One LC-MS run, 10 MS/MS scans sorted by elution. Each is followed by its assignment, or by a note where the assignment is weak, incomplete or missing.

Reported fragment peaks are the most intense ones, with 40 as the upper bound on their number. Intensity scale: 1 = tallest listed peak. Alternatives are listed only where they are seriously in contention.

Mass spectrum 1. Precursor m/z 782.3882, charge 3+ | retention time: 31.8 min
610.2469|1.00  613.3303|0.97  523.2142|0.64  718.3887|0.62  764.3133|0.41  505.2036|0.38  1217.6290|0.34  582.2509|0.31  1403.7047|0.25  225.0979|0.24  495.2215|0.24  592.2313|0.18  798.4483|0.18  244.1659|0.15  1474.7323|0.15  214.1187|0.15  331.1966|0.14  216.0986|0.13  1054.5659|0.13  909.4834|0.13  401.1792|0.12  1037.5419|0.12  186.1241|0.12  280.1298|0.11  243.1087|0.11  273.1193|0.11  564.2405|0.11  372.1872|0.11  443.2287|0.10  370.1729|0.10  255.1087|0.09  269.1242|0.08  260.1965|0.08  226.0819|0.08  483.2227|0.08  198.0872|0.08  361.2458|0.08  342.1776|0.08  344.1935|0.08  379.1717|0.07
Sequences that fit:
  ASQNVGTNVAWYQQK[+57.0215]PGQSPK (low)
Assignments: y6 613.3303, y10 1217.6290, y11 1403.7047, y7 798.4483, y2 244.1659, y12 1474.7323, y3 331.1966, y9 1054.5659, y8-NH3 909.4834, b4 401.1792, y9-NH3 1037.5419, internal GTN 273.1193, internal NVGT 372.1872, internal PGQS 370.1729, internal GTN-H2O 255.1087, b3-H2O 269.1242, b5-NH3 483.2227, internal QNV 342.1776

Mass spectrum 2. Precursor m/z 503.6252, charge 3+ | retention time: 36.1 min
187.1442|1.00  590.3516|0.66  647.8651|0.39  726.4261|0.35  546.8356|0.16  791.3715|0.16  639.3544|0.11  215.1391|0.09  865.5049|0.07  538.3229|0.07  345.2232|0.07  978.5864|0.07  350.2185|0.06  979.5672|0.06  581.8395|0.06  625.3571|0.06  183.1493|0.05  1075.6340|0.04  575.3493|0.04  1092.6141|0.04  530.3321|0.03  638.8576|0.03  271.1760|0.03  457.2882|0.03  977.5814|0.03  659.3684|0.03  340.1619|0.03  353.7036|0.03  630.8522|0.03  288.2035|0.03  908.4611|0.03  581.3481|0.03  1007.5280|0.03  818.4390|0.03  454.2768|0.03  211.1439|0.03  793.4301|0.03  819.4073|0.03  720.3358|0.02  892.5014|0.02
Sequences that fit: unidentified

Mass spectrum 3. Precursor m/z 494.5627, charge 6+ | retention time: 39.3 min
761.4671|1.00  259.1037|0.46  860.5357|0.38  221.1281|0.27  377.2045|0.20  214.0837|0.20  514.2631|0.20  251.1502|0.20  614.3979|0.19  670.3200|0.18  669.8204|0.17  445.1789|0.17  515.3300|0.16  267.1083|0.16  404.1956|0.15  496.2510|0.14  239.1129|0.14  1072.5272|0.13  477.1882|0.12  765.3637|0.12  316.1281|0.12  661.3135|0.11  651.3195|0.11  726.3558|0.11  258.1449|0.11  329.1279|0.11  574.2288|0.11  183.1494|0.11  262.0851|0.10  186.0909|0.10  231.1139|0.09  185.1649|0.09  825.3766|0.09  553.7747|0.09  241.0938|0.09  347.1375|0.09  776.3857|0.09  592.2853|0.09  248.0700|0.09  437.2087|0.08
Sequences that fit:
  [+57.0215]-SNWEAGNTFTC[+57.0215]SVLHEGLHNHHTEK (low)
Assignments: b2 259.1037, y3 377.2045, y4 514.2631, y11++ M+1 670.3200, y11++ 669.8204, b3 445.1789, y4-H2O 496.2510, y9 1072.5272, y6 765.3637, y11-NH3++ 661.3135, y5 651.3195, y12++ 726.3558, y2-H2O 258.1449, internal C[+57.0215]SV-H2O 329.1279, b4 574.2288, b2-H2O 241.0938, internal C[+57.0215]SV 347.1375, y10-H2O++ 592.2853

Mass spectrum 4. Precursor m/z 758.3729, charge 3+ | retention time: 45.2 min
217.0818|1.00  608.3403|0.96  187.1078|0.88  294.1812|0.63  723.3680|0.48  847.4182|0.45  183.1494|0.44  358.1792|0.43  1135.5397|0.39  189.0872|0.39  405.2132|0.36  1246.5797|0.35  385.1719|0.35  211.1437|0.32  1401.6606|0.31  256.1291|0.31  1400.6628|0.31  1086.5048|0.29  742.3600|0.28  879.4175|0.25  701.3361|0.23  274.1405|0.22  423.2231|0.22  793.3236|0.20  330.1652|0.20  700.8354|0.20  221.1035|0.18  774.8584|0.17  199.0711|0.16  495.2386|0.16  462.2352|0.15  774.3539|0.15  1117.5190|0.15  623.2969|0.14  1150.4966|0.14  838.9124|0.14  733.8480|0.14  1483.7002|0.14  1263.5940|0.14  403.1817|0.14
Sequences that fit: no peptide assigned

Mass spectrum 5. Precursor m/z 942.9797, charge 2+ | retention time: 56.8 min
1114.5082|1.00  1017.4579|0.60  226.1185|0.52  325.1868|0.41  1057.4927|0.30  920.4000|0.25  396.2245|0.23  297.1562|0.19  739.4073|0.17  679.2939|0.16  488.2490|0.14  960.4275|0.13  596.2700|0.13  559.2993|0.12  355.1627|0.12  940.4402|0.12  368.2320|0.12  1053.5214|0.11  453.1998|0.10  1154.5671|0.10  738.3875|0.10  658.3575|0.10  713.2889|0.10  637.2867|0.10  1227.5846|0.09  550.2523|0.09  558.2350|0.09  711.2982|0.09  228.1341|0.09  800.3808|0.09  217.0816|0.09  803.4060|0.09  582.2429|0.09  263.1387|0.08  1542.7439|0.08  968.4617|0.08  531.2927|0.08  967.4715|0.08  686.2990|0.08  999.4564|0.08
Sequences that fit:
  APQVYVLPPPE[+57.0215]EEMTK (very low)
  APQVYVLPPPEEEM[+57.0215]TK (very low)
The site of the modification is ambiguous.
Assignments for the leading candidate: y9 1114.5082, y8 1017.4579, internal PQV 325.1868, y7 920.4000, b4 396.2245, b3 297.1562, internal PQVY 488.2490, a4 368.2320, b6 658.3575, y5 637.2867, y10 1227.5846

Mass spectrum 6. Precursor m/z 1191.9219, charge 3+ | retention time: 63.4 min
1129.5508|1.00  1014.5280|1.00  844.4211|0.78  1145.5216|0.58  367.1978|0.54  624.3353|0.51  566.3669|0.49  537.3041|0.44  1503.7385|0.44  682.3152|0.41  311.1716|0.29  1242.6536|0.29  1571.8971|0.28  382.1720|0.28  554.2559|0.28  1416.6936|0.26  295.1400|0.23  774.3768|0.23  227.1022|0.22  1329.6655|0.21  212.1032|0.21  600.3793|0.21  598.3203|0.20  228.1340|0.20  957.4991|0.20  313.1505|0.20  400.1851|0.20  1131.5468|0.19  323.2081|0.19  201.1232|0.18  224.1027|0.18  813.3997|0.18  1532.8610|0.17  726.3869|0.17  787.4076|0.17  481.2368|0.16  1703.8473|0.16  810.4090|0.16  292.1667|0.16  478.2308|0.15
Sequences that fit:
  GDYKPNVNEQPGSASVVQSISSSLN[+0.9840]GIGYSGIGYK (high)
Assignments: y11 1129.5508, y10 1014.5280, y8 844.4211, b10 1145.5216, y3 367.1978, y6 624.3353, y5 537.3041, y15 1503.7385, internal PNVNEQ 682.3152, internal PNV 311.1716, internal PNVNE 554.2559, y14 1416.6936, b7 774.3768, y13 1329.6655, internal PN 212.1032, internal VQ 228.1340, y9 957.4991, internal PGSA 313.1505, internal PGSAS 400.1851, internal SI 201.1232, y7 787.4076, y17 1703.8473, y2-H2O 292.1667

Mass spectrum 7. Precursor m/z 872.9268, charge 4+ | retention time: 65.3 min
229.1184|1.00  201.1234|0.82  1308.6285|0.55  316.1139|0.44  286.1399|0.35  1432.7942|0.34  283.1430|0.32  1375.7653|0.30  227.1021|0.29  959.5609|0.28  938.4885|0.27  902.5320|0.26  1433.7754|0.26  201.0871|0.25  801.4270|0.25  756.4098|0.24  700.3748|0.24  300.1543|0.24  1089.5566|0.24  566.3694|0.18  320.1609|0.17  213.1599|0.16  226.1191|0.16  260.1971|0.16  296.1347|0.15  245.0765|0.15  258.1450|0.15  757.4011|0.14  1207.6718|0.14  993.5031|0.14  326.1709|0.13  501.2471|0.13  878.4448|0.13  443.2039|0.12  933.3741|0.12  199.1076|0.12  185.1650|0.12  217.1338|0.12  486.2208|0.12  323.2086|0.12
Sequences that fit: no reliable match

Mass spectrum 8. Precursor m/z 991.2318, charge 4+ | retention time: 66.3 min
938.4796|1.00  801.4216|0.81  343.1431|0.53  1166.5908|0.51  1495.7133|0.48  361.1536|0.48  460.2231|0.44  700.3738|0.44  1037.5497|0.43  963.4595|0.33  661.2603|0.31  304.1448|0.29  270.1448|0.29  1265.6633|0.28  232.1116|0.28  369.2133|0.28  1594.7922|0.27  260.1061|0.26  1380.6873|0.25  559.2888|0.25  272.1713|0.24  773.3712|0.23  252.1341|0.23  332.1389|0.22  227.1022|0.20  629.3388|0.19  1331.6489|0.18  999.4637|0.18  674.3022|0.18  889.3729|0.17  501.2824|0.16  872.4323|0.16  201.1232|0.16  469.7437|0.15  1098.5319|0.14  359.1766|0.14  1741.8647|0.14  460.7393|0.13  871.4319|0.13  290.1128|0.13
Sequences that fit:
  VTC[+57.0215]VVVDISKDDPEVQFSW[+15.9949]FVDDVEVHTAQTQPR (low)
  VTC[+57.0215]VVVDISKDDP[+15.9949]EVQFSWFVDDVEVHTAQTQPR (very low)
The site of the modification is ambiguous.
Assignments for the leading candidate: y8 938.4796, y7 801.4216, b3-H2O 343.1431, y10 1166.5908, y13 1495.7133, b3 361.1536, b4 460.2231, y6 700.3738, y9 1037.5497, y16-H2O++ 963.4595, y11 1265.6633, internal C[+57.0215]V-CO 232.1116, y14 1594.7922, internal C[+57.0215]V 260.1061, y12 1380.6873, b5 559.2888, y2 272.1713, internal PE 227.1022, y5 629.3388, b12 1331.6489, y4 501.2824, b2 201.1232, y8++ 469.7437, internal C[+57.0215]VV 359.1766, y15 1741.8647, y8-H2O++ 460.7393, y15++ 871.4319, internal SW[+15.9949] 290.1128

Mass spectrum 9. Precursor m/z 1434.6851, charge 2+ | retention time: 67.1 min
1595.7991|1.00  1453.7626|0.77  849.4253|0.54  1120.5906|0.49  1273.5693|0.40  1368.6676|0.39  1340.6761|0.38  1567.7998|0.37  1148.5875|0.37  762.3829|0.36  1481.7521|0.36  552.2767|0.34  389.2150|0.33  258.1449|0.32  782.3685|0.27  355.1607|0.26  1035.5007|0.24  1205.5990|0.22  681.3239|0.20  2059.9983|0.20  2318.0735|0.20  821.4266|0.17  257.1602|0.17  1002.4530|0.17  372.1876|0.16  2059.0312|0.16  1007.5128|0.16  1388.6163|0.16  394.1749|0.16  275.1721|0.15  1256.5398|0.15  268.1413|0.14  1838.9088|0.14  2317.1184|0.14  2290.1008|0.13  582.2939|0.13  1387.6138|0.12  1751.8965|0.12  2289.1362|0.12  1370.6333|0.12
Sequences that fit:
  Q[-17.0265]RPGQGLEWIGWIFPGSGSTYYTER (very low)
  QRPGQ[-17.0265]GLEWIGWIFPGSGSTYYTER (very low)
The site of the modification is ambiguous.
Assignments for the leading candidate: b8 849.4253, a10 1120.5906, b10 1148.5875, b9 1035.5007, b11 1205.5990, a8 821.4266, a9 1007.5128, b2 268.1413

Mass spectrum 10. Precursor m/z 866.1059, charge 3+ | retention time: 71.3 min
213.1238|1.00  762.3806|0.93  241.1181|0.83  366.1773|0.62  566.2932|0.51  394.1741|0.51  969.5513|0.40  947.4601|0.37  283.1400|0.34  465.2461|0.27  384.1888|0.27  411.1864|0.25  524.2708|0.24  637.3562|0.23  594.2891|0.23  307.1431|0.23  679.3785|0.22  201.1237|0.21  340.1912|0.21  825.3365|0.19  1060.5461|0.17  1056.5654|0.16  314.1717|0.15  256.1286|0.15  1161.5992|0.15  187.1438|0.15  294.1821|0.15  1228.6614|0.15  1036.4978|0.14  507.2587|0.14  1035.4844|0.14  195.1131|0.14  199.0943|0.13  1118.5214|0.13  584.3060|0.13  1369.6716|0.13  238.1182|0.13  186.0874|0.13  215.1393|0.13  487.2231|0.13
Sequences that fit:
  DIELTQSPLTLSVTIGQPASISC[+57.0215]K plus a potassium ion in place of a proton (+37.956 Da), site not determined (low)
Assignments: y7 762.3806, y3 394.1741, y9 947.4601, internal GQP 283.1400, internal QPAS 384.1888, y5 594.2891, y2 307.1431, a2 201.1237, b7 825.3365, y10 1060.5461, internal PAS 256.1286, y11 1161.5992, y4 507.2587, b9 1035.4844, b10-H2O 1118.5214, internal PAS-H2O 238.1182

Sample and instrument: Enzymatic digestion was performed using trypsin. Tandem mass spectra were obtained on Q Exactive by means of HCD fragmentation.